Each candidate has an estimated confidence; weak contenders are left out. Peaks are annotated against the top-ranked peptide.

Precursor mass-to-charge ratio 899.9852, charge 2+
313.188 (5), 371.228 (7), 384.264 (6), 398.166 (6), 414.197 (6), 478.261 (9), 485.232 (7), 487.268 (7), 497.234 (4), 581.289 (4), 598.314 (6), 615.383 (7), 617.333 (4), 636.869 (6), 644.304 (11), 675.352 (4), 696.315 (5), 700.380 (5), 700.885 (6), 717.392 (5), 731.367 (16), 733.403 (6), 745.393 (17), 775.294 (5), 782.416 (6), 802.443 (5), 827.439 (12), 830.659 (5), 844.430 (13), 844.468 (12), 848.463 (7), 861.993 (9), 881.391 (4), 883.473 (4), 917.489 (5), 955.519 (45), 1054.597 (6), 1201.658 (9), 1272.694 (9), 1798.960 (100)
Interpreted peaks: 1798.960 = precursor | 955.519 = y11 | 745.393 = b7 | 844.468 = b8 | 827.439 = b8-NH3 | 1201.658 = y13 | 1272.694 = y14 | 478.261 = y11++ | 371.228 = y4-NH3 | 615.383 = y7 | 414.197 = int(GDLQ) | 1054.597 = y12 | 700.885 = y15++ | 598.314 = b6 | 398.166 = int(PDAGG) | 717.392 = a7 | 313.188 = int(LQA) | 581.289 = b6-NH3 | 883.473 = b9-H2O
Top hit: IGDLQAFVGPDAGGIAGLK
Certainty: good
Modified residues: none
Formula: C81H131N21O25
Calculated monoisotopic mass: 1797.9625 Da
Precursor mass error: -3.7 ppm
Matched intensity: 66%
Bond coverage: 6 of 18
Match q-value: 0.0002
Protein match: Amino acid transporter heavy chain SLC3A2 (Slc3a2, Q8BTJ9)
Residues: 120-138
Species: Mus musculus
Precursor neutral mass: 1797.956 Da

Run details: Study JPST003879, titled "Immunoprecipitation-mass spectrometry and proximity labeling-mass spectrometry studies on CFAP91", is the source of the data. Species sampled: Mus musculus. Conditions of this sample: method: nanoLC-MS/MS, timsTOF Pro. The proteins underwent trypsin digestion.